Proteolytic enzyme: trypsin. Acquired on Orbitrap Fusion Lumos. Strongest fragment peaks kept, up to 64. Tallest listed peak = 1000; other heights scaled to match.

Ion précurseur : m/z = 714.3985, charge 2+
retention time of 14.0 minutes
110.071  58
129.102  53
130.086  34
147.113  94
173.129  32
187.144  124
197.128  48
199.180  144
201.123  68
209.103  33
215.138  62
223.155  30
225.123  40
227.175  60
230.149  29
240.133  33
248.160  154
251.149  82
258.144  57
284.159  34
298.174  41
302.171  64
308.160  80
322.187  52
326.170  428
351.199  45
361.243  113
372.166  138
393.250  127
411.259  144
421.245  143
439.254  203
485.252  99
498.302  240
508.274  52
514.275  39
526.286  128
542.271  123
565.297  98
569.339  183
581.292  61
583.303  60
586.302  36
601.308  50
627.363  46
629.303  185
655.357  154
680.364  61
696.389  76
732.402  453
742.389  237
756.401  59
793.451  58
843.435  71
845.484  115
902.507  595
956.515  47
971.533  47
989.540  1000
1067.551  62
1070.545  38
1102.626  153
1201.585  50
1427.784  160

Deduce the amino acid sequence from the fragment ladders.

The precursor's neutral mass is 1426.782 Da, given m/z 714.3985 and charge 2+.

Here is the y series, read from the C-terminus and starting from water plus a proton (19.018):
y1 147.113: +128.095 = K
y2 248.160: +101.047 = T
y3 361.243: +113.083 = L/I
y4 498.302: +137.059 = H
y5 569.339: +71.037 = A
y6 732.402: +163.063 = Y
y7 845.484: +113.082 = L/I
y8 902.507: +57.023 = G
y9 989.540: +87.033 = S
y10 1102.626: +113.086 = L/I
From the last y ion to the intact peptide (MH+): 325.16 = a gap that this step does not resolve

From the N-terminus, the b series, with one proton (1.007) as its origin:
b 225.123: +224.116 = a gap that this step does not resolve
b 326.170: +101.047 = T
b 439.254: +113.084 = L/I
b 526.286: +87.032 = S
b 583.303: +57.017 = G
b 696.389: +113.086 = L/I
b 1067.551: +371.162 = a gap that this step does not resolve
Whole peptide (MH+, less water) minus the last b ion: 342.23 = a gap that this step does not resolve

Putting the steps together: {224.116}TLSGLYAHLTK. This is not a full sequence. Any L could be I.

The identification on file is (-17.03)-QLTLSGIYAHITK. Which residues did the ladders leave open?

(-17.03)-QL weighs 224.116, for the gap of 224.116.
Calculated mass 1426.782 Da; observed 1426.782 Da.

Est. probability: 99%
Assigned peaks:
* 989.540 = y9
* 902.507 = y8
* 732.402 = y6
* 326.170 = b3
* 498.302 = y4
* 439.254 = b4
* 569.339 = y5
* 1427.784 = p
* 248.160 = y2
* 1102.626 = y10
* 411.259 = a4
* 421.245 = b4-H2O
* 372.166 = internal YAH
* 526.286 = b5
* 187.144 = internal LT-CO
* 845.484 = y7
* 361.243 = y3
* 485.252 = internal IYAH
* 565.297 = b6-H2O
* 147.113 = y1
* 251.149 = internal HI
* 308.160 = b3-H2O
* 696.389 = b7
* 201.123 = internal LS
* 302.171 = internal TLS
* 215.138 = internal LT
* 1067.551 = b10
* 583.303 = b6
* 110.071 = imm. H
* 258.144 = internal LSG
* 129.102 = y1-H2O
* 322.187 = internal AHI
* 508.274 = b5-H2O
* 197.128 = a2
* 971.533 = y9-H2O
* 298.174 = a3
* 225.123 = b2
* 284.159 = internal TLS-H2O
* 130.086 = y1-NH3
* 209.103 = internal AH
* 240.133 = internal LSG-H2O
* 173.129 = internal LS-CO
* 223.155 = internal HI-CO
* 230.149 = y2-H2O